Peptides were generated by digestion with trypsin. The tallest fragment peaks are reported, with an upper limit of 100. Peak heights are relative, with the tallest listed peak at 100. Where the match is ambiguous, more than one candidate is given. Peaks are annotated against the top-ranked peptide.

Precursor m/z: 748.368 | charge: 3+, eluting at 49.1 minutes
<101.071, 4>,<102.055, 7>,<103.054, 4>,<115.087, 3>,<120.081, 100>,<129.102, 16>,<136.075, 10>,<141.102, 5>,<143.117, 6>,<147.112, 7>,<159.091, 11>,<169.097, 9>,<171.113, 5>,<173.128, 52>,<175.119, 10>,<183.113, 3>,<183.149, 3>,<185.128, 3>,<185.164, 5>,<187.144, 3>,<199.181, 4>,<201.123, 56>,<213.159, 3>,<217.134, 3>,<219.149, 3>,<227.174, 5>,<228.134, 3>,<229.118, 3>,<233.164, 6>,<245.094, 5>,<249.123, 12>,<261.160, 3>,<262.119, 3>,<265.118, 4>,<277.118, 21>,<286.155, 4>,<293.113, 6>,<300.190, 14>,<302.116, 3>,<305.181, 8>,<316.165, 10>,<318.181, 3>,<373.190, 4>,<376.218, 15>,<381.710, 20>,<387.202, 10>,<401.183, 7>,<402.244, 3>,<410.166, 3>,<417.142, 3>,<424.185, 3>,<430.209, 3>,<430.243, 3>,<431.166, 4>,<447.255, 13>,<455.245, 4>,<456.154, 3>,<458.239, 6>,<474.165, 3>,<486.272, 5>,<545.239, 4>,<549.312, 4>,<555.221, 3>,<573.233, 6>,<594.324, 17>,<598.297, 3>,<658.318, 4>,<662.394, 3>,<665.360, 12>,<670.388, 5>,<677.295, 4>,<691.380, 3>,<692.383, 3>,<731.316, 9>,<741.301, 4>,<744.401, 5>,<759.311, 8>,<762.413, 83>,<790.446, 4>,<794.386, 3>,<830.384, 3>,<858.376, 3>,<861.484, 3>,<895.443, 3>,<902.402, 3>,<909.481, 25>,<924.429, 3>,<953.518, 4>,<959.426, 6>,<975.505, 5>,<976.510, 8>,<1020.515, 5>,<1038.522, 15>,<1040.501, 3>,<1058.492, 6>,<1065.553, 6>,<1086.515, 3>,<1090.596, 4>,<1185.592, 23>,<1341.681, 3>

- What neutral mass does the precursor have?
  Applying (m/z − 1.00728) × 3 yields 2242.082 Da.

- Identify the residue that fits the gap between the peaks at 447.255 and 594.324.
  Gap: 147.069 | Match: phenylalanine (F) | Residue mass: 147.068

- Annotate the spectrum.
  147.112 y1+ +K, 305.181 y3+ +GT, 376.218 y4+ +A, 447.255 y5+ +A, 594.324 y6+ +F, 665.360 y7+ +A, 762.413 y8+ +P, 381.710 y8++, 909.481 y9+ +F, 455.245 y9++, 1038.522 y10+ +E, 1185.592 y11+ +F, 1341.681 y13+ +GV, 201.123 b2+ +TV, 300.190 b3+ +V, 486.272 b4+ +W, 658.318 b6+ +N(deam)G, 902.402 b8+ +PM(ox), 959.426 b9+ +G, 1058.492 b10+ +V, 129.102 y1-H2O+, 744.401 y8-H2O+, 1020.515 y10-H2O+, 183.113 b2-H2O+, 173.128 a2+, 141.102 internal PA-CO, 169.097 internal PA, 245.094 internal PM(ox), 249.123 internal FE-CO, 277.118 internal FE, 286.155 internal VW, 302.116 internal GPM(ox), 316.165 internal FPA, 387.202 internal PAFA, 401.183 internal VWN(deam), 417.142 internal N(deam)GPM(ox), 424.185 internal FEF, 458.239 internal PAFAA, 677.295 internal PM(ox)GVFE, 102.055 imm E, 120.081 imm F, 159.091 imm W

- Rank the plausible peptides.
  TVVWN(deam)GPM(ox)GVFEFPAFAAGTK, 0.95

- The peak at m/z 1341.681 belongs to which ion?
  The signal at m/z 1341.681 corresponds to y13+, namely the last 13 residues (GVFEFPAFAAGTK), charge 1+.

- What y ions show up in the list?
  y1, y3, y4, y5, y6, y7, y8, y9, y10, y11 and y13.